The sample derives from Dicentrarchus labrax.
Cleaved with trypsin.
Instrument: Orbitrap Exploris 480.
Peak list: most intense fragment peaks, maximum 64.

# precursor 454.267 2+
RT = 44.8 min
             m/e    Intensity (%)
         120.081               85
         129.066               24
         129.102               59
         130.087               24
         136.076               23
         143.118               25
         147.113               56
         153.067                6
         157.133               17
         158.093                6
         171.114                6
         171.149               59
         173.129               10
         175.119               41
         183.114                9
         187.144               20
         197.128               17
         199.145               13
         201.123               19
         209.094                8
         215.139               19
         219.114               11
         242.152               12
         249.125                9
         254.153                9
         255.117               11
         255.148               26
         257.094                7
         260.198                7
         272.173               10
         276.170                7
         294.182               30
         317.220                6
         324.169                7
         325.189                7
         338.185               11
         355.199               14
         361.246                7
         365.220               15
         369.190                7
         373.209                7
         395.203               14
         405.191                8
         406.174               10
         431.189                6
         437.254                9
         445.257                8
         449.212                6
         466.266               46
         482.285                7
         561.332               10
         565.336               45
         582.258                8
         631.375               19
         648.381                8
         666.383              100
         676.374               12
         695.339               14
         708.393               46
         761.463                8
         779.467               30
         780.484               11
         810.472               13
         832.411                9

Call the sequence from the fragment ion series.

Since the precursor at m/z 454.267 has charge 2+, its neutral mass is 906.519 Da.

Reading the y ions from the C-terminus, with water plus a proton (19.018) as the start:
y1 147.113: +128.095 = K
y2 294.182: +147.069 = F
y3 365.220: +71.038 = A
y4 466.266: +101.046 = T
y5 565.336: +99.070 = V
y6 666.383: +101.047 = T
y7 779.467: +113.084 = L/I
Difference between MH+ and the last y ion: 128.06 = maybe Q, or A + G; order not shown

The b series is read from the N-terminus and starts from a proton (1.007):
b(n) 129.066: +128.059 = maybe Q, or A + G; order not shown
b(n) 242.152: +113.086 = L/I

Together the steps give [gap 128.059]LTVTAFK, with each open stretch written as its mass. L stands for leucine or isoleucine, which have the same mass.

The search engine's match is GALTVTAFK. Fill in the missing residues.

128.059 Da is GA, whose residues add up to 128.059.
Total: 906.517 Da calculated, 906.519 Da from the precursor.

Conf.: almost certain
Annotation:
147.113: y1
294.182: y2
365.220: y3
466.266: y4
565.336: y5
666.383: y6
779.467: y7
129.066: b2
242.152: b3
129.102: y1-H2O
130.087: y1-NH3
276.170: y2-H2O
761.463: y7-H2O
325.189: b4-H2O
445.257: precursor-H2O++
173.129: internal-TV-CO
183.114: internal-TV-H2O
187.144: internal-LT-CO
197.128: internal-LT-H2O
201.123: internal-TV
215.139: internal-LT
219.114: internal-AF
373.209: internal-TVTA
120.081: imm. F